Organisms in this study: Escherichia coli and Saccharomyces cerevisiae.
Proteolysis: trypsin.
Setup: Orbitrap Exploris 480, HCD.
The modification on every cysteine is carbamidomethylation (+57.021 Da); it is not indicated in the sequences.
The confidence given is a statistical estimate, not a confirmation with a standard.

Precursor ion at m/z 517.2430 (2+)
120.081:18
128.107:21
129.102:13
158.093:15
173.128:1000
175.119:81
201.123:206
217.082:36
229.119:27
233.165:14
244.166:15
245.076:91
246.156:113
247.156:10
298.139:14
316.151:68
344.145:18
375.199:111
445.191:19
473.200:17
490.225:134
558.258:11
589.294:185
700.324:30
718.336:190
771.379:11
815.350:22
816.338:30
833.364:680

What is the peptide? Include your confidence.
SLDEVDEAR
Probability: 0.99

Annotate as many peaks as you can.
a2 173.13
y7 833.36
b2 201.12
y6 718.34
y5 589.29
y4 490.23
y2 246.16
y3 375.20
int(DE) 245.08
y1 175.12
b3 316.15
int(DE-CO) 217.08
y7-NH3 816.34
y6-H2O 700.32
int(LD) 229.12
y7-H2O 815.35
b4 445.19
int(DEV) 344.15
y4-NH3 473.20
y1-NH3 158.09
b3-H2O 298.14

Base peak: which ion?
For m/z 173.128, the assignment is a2: the first 2 residues (SL), charge 1+, minus CO.

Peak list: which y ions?
y1, y2, y3, y4, y5, y6 and y7.

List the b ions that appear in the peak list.
b2, b3 and b4.

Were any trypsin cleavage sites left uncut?
No missed sites.